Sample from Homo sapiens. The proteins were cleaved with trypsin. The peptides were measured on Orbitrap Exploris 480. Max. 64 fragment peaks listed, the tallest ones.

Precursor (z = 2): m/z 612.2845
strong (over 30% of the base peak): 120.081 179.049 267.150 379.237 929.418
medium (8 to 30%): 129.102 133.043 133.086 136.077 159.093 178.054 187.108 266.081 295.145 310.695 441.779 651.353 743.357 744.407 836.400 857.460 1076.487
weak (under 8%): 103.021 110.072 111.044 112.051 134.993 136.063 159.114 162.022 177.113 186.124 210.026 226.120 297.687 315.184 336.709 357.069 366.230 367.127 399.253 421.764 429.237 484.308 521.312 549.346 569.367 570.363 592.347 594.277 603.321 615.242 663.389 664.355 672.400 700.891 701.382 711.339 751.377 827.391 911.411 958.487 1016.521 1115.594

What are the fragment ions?
y1 179.049, y2 266.081, y3 367.127, y5 615.242, y7 929.418, y8 1076.487, b2 295.145, b7 958.487, y7-H2O 911.411, a2 267.150, int(WK) 315.184, F immonium 120.081, C(cam) immonium 133.043, W immonium 159.093

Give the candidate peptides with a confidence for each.
FFWKTFTSC(cam)
Certainty: 99%
Close rivals: none

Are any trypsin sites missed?
1, namely after K4.

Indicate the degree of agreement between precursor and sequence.
By calculation the m/z is 612.2813, which means an error of +5.2 ppm.

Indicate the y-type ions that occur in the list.
y1, y2, y3, y5, y7 and y8.

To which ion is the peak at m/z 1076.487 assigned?
Identity of m/z 1076.487: y8 - the last 8 residues (FWKTFTSC), charge 1+.